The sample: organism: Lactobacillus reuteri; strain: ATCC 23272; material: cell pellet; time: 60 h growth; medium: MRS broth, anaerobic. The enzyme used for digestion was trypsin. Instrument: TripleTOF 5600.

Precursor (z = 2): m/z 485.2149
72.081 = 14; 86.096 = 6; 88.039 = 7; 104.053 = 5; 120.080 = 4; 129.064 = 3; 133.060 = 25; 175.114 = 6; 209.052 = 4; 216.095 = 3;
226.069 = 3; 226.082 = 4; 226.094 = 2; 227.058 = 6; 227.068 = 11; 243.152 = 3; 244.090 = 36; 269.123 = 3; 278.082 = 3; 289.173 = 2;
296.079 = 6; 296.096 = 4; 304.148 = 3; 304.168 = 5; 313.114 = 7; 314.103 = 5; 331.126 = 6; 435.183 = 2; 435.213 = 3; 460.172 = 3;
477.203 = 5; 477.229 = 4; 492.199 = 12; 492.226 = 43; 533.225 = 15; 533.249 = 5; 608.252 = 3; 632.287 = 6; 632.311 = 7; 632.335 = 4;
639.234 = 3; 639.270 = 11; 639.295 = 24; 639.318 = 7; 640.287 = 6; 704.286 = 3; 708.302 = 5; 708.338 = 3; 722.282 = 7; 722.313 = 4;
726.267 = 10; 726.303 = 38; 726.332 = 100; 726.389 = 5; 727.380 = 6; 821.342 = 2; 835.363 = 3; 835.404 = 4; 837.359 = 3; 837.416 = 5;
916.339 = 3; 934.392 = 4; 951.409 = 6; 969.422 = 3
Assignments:
| m/z | ion |
|---|---|
| 175.114 | y1 |
| 304.168 | y2 |
| 435.213 | y3 |
| 492.226 | y4 |
| 639.295 | y5 |
| 726.332 | y6 |
| 244.090 | b2 |
| 331.126 | b3 |
| 708.302 | y6-18 |
| 837.359 | y7-17 |
| 226.082 | b2-18 |
| 227.068 | b2-17 |
| 313.114 | b3-18 |
| 314.103 | b3-17 |
| 460.172 | b4-18 |
| 88.039 | a1 |
| 216.095 | a2 |
| 969.422 | prec |
| 104.053 | immonium M |
| 120.080 | immonium F |
Top candidate: DQSFGMER, very high, 99%
Modified residues: none
Formula: C39H60N12O15S
Precursor mass error: +13.5 ppm
Matched intensity: 50%
Backbone bonds with an ion: 6 of 7
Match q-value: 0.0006
Order taken from the database: D1-Q2